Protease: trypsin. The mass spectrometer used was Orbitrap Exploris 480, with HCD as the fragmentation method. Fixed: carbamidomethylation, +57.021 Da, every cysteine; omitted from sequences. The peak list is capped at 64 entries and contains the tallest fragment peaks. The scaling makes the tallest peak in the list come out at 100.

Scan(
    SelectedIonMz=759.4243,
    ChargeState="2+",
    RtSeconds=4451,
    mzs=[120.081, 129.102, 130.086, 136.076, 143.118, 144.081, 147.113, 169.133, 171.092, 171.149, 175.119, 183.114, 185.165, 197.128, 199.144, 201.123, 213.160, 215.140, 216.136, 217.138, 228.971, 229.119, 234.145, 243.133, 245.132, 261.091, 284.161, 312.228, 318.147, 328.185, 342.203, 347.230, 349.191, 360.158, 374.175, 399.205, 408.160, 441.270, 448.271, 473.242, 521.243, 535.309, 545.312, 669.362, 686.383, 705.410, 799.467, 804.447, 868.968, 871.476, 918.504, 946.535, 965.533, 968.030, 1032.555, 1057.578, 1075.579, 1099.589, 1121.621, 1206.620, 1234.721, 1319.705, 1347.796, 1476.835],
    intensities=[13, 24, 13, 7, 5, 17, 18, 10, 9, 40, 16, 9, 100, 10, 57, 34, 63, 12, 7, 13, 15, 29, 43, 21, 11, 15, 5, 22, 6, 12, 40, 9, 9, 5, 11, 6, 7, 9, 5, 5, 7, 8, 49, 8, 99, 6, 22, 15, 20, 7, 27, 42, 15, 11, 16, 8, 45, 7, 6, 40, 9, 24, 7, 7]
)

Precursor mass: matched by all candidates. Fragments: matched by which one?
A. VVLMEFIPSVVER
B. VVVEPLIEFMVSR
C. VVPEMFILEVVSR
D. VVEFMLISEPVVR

Which one? A, VVLMEFIPSVVER.

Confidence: 99%
Ion assignments: 175.119 [y1], 686.383 [y6], 799.467 [y7], 946.535 [y8], 1075.579 [y9], 1206.620 [y10], 1319.705 [y11], 199.144 [b2], 312.228 [b3], 669.362 [y6-NH3], 171.149 [a2], 284.161 [int PSV], 328.185 [int VVE], 374.175 [int LME], 408.160 [int MEF], 473.242 [int VLME], 521.243 [int LMEF], 120.081 [Imm-F]